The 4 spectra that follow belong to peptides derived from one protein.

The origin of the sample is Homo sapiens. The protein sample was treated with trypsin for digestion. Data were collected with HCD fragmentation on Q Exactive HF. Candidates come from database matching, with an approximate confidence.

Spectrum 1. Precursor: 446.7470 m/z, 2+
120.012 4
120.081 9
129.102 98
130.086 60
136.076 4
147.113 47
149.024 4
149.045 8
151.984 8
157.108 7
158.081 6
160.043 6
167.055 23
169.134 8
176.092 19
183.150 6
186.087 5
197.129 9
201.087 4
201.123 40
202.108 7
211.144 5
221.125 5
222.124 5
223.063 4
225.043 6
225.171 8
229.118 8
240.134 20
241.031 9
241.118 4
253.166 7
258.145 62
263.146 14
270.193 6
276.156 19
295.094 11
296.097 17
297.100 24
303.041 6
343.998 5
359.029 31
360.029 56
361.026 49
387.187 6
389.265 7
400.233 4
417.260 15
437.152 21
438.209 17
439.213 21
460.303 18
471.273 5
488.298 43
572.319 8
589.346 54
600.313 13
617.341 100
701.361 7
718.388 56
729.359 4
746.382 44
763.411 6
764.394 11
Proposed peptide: RLFAEEK
Reliability: 0.90
Alternative assignments: nothing close
Fragment annotation:
- b5, 617.341
- y1-H2O, 129.102
- y2-H2O, 258.145
- y1-NH3, 130.086
- a6, 718.388
- a5, 589.346
- y1, 147.113
- b6, 746.382
- b4, 488.298
- y2, 276.156
- a4, 460.303
- b3, 417.260
- b5-NH3, 600.313
- immonium F, 120.081
- a3, 389.265
- b2-NH3, 253.166
- y3-H2O, 387.187
- b2, 270.193
- b4-NH3, 471.273
- b3-NH3, 400.233
- b6-NH3, 729.359
- internal AE, 201.087

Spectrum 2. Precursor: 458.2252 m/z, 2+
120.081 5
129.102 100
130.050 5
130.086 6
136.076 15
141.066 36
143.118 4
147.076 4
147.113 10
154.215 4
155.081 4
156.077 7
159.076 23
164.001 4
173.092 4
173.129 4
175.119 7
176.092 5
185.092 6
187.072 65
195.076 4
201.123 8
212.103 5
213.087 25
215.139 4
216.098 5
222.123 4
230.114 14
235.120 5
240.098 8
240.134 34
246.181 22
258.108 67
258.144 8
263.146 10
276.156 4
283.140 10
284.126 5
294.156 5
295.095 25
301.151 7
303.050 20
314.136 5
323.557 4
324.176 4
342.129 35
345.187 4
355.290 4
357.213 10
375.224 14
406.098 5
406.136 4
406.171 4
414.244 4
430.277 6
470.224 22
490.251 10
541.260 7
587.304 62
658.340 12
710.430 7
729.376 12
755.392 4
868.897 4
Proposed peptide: ADAAPDEKV
Reliability: 0.99
Alternative assignments: nothing close
Fragment annotation:
- b3, 258.108
- b2, 187.072
- y5, 587.304
- internal PDE, 342.129
- internal AAP, 240.134
- a2, 159.076
- y2, 246.181
- internal PDEK, 470.224
- y3, 375.224
- a3, 230.114
- y6, 658.340
- y7, 729.376
- y3-H2O, 357.213
- y4, 490.251
- b3-H2O, 240.098
- y5^2, 294.156
- internal APD, 284.126

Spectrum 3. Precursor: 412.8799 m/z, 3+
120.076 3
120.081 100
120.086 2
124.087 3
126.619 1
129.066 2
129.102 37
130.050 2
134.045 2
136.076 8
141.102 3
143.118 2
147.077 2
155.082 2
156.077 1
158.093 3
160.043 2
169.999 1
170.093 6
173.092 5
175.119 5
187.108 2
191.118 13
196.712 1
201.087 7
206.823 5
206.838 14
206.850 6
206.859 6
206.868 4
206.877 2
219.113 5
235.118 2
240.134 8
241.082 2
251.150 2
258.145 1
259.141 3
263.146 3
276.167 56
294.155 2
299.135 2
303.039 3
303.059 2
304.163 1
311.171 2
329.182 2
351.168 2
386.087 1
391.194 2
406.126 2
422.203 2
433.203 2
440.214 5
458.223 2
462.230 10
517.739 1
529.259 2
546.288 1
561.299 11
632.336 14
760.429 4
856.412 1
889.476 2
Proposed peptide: FAEEKAVADTR
Reliability: 0.99
Alternative assignments: nothing close
Fragment annotation:
- immonium F, 120.081
- y2, 276.167
- y6, 632.336
- a2, 191.118
- y5, 561.299
- y4, 462.230
- internal EK-H2O, 240.134
- internal AE, 201.087
- internal AE-CO, 173.092
- y1, 175.119
- b2, 219.113
- y7, 760.429
- y1-NH3, 158.093
- y2-NH3, 259.141
- internal AEEK, 458.223
- y3, 391.194
- y8, 889.476
- internal EKA, 329.182
- internal EKA-H2O, 311.171
- internal EK, 258.145

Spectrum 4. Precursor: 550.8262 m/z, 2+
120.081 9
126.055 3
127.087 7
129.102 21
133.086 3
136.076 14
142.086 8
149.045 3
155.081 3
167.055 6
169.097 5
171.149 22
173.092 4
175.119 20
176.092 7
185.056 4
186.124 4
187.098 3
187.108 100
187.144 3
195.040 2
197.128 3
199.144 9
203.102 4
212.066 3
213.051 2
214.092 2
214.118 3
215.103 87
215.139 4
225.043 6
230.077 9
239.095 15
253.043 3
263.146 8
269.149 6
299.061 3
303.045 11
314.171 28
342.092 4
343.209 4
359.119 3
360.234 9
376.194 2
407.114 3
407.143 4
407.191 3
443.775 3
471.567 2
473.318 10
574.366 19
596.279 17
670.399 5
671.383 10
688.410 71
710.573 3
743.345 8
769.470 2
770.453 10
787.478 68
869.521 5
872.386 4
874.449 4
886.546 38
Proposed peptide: DVVVNTLGKR
Reliability: 0.99
Alternative assignments: nothing close
Fragment annotation:
- a2, 187.108
- b2, 215.103
- y6, 688.410
- y7, 787.478
- y8, 886.546
- b3, 314.171
- internal VV-CO, 171.149
- y1, 175.119
- y5, 574.366
- y7-NH3, 770.453
- y4, 473.318
- y6-NH3, 671.383
- y3, 360.234
- internal VV, 199.144
- y6-H2O, 670.399
- y8-NH3, 869.521
- internal TL, 215.139
- internal GK, 186.124
- y3-NH3, 343.209
- y8^2, 443.775
- internal TL-CO, 187.144
- internal VN, 214.118
- internal TL-H2O, 197.128
- y7-H2O, 769.470

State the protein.
Polymeric immunoglobulin receptor (PIGR, P01833).

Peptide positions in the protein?
DVVVNTLGKR (280-289), ADAAPDEKV (578-586), RLFAEEK (603-609), FAEEKAVADTR (605-615).

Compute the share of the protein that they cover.
32 out of 764 residues (4%).